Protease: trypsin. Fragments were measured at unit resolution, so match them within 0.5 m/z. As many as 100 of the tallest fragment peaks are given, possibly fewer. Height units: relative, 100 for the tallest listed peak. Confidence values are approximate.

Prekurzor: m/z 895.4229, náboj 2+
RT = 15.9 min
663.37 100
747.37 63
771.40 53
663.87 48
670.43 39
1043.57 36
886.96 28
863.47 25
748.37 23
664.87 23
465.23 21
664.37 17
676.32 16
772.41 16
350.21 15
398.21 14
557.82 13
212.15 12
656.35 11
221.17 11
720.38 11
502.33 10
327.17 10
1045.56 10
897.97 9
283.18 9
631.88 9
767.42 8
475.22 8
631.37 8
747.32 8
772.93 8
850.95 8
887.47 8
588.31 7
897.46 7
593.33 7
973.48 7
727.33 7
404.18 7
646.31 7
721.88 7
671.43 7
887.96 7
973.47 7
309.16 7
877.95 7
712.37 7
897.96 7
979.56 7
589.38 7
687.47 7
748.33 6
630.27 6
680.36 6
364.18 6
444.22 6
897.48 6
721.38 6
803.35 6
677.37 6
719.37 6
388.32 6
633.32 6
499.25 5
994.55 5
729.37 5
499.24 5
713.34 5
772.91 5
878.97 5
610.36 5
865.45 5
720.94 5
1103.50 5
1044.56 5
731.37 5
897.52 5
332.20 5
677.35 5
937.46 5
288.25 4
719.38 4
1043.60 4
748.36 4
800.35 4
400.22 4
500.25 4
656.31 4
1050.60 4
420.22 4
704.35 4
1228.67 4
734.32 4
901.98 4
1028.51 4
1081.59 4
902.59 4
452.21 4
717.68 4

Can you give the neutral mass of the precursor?
Computed: 1788.831 Da. Method: (m/z − 1.00728) × 2.

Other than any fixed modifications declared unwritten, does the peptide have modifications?
Yes, it has oxidation on M10.

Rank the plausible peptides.
TFTDPNAPEM[+15.9949]PADVLR (confidence 99%)

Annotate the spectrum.
a2+ 221.17; y2+ 288.25; b3-H2O+ 332.20; b3+ 350.21; b4+ 465.23; y4+ 502.33; y10++ 557.82; y12++ 663.37; y6+ 670.43; y6+ isotope 671.43; b6+ 676.32; b6+ isotope 677.35; a7+ 719.37; b7-H2O+ 729.37; b7+ 747.37; b7+ isotope 748.33; y14++ 771.40; b9+ 973.48; y9+ 1043.57; b10-NH3+ 1103.50; y11+ 1228.67

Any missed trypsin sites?
No missed sites.